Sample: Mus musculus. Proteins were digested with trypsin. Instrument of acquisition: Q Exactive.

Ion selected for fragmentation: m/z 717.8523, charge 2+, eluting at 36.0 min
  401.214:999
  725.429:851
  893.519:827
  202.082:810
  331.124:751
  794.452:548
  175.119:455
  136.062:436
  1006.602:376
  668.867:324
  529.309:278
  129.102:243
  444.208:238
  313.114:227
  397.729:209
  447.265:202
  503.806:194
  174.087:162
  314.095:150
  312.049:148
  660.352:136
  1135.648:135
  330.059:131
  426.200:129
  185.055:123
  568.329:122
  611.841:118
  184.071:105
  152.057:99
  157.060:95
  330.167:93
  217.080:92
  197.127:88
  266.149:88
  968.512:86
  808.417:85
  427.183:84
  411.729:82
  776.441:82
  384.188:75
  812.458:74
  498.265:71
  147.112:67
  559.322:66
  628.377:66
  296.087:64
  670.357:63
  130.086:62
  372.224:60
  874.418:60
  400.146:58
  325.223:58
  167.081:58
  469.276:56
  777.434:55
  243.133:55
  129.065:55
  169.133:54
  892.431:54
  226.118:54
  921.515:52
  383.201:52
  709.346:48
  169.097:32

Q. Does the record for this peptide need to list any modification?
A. Yes, as follows: phosphorylation on S6.

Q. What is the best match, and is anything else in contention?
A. NSELVS(ph)PVKPER (0.99)

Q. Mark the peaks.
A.
int(PV-CO)	169.133
a2	174.087
y1	175.119
b2-H2O	184.071
b2-NH3	185.055
int(PV)	197.127
b2	202.082
int(SE)	217.080
int(EL)	243.133
b3-H2O	313.114
b3-NH3	314.095
int(PVK)	325.223
int(SEL)	330.167
b3	331.124
y3-H2O	383.201
y3-NH3	384.188
y7-H3PO4^2+	397.729
y3	401.214
b4-H2O	426.200
b4-NH3	427.183
b4	444.208
y8-H3PO4^2+	447.265
y9-H3PO4^2+	503.806
y4	529.309
y10-H3PO4^2+	568.329
y11-H3PO4^2+	611.841
y5	628.377
precursor-H3PO4^2+	668.867
y6	725.429
y7-H3PO4	794.452
b8-H3PO4	808.417
y7-H2O	874.418
y7	892.431
y8-H3PO4	893.519
y9-H3PO4	1006.602
y10-H3PO4	1135.648